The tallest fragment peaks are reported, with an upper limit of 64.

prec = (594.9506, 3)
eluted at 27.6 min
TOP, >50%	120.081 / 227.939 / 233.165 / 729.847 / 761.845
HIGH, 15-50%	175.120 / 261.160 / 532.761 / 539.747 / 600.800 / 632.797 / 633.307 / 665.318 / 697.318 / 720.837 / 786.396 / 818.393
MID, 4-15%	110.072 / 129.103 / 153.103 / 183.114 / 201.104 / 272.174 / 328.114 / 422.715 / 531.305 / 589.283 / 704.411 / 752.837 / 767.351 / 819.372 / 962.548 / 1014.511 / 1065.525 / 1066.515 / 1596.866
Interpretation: FLEESVSM(ox)SPEERAR (99%)
Theoretical neutral mass: 1781.8254 Da
Intensity explained: 69%
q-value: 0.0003
Stretches of unproven order: S7-M8, S9-E11, E12-A14
Assigned peaks:
mz,ion
120.081,imm(F)
175.120,y1
233.165,a2
261.160,b2
422.715,y7++
531.305,y4
539.747,y9++
589.283,y10++
600.800,y11-CH4SO++
632.797,y11++
665.318,y12-CH4SO++
697.318,y12++
729.847,y13-CH4SO++
752.837,y13-H2O++
761.845,y13++
818.393,y14++

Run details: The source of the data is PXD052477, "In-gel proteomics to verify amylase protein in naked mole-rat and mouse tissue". The study covers Mus musculus and Heterocephalus glaber. Sample conditions: extract: in-gel tryptic digest. Digestion: trypsin. Recorded with HCD fragmentation (instrument: Orbitrap Exploris 480).